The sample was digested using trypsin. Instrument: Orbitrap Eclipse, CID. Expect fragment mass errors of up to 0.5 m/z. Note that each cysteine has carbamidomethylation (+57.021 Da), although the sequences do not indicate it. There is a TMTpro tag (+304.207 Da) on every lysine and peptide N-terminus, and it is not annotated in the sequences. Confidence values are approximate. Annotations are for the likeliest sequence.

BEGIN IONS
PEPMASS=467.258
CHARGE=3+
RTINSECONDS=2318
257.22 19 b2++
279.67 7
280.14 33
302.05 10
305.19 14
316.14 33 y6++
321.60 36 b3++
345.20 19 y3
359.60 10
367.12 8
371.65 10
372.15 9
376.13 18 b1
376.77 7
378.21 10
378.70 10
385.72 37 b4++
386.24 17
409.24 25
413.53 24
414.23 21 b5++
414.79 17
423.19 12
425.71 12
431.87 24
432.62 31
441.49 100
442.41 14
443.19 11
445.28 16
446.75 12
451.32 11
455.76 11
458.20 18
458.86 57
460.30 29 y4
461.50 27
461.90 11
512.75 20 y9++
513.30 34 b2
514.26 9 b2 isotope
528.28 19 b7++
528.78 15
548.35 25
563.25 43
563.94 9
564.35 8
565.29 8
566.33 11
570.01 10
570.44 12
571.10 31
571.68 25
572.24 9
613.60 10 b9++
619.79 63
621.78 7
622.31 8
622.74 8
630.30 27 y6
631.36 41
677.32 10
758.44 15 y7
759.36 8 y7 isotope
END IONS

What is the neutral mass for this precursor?
Using (m/z − 1.00728) × 3, the mass is 1398.752 Da.

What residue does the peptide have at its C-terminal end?
The residue is arginine (R).

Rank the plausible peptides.
#1 AHEQGLDVAR	99%

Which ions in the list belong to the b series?
b1, b2, b3, b4, b5, b7 and b9.

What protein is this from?
Cobalt-precorrin-4 C11-methyltransferase (KY5_6087c, A0A291QI35), residues 69 to 78.

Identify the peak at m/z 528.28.
mz=528.28; ion=b7++; description=the first 7 residues (AHEQGLD), charge 2+

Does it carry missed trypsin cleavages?
None present.